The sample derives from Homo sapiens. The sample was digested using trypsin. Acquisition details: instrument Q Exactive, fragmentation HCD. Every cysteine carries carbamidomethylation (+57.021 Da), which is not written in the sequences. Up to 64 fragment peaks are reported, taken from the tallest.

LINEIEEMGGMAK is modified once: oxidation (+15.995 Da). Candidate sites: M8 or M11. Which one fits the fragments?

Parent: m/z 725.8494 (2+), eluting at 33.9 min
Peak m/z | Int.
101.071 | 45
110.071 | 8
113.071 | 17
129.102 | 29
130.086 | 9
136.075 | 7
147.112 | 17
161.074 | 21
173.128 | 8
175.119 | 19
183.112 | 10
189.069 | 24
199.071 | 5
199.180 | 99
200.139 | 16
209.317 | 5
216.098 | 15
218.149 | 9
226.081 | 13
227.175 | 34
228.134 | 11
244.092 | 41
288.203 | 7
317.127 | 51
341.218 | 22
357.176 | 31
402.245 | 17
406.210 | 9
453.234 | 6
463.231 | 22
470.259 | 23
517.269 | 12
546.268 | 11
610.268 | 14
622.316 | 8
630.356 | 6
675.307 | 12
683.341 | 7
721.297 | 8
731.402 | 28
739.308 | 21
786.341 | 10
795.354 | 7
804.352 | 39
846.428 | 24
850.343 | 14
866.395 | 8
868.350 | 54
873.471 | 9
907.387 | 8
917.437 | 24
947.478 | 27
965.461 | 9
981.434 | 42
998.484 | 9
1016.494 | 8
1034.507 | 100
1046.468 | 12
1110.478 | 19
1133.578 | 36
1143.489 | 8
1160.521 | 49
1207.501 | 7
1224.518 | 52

The modified site is M8, giving LINEIEEM(+15.99)GGMAK. Compatible with y4+ at 406.210 and y5+ at 463.231: M8. Not compatible: M11.

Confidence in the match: 99%
Marked peaks: 129.102 [y1-H2O+] | 130.086 [y1-NH3+] | 147.112 [y1+] | 199.180 [a2+] | 200.139 [y2-H2O+] | 218.149 [y2+] | 227.175 [b2+] | 341.218 [b3+] | 357.176 [internal-INE] | 406.210 [y4+] | 453.234 [b4-NH3+] | 463.231 [y5+] | 470.259 [b4+] | 546.268 [y6-CH4SO+] | 610.268 [y6+] | 675.307 [y7-CH4SO+] | 721.297 [y7-H2O+] | 739.308 [y7+] | 804.352 [y8-CH4SO+] | 850.343 [y8-H2O+] | 868.350 [y8+] | 917.437 [y9-CH4SO+] | 981.434 [y9+] | 1110.478 [y10+] | 1160.521 [y11-CH4SO+] | 1207.501 [y11-NH3+] | 1224.518 [y11+]
Apparently also in the isolation window: GMQVSTDTLDVQR, charge 2, m/z 725.35; its peaks: 175.119 [y1+] | 189.069 [b2+] | 317.127 [b3+] | 402.245 [y3+] | 517.269 [y4+] | 630.356 [y5+] | 731.402 [y6+] | 846.428 [y7+] | 947.478 [y8+] | 1034.507 [y9+] | 1133.578 [y10+]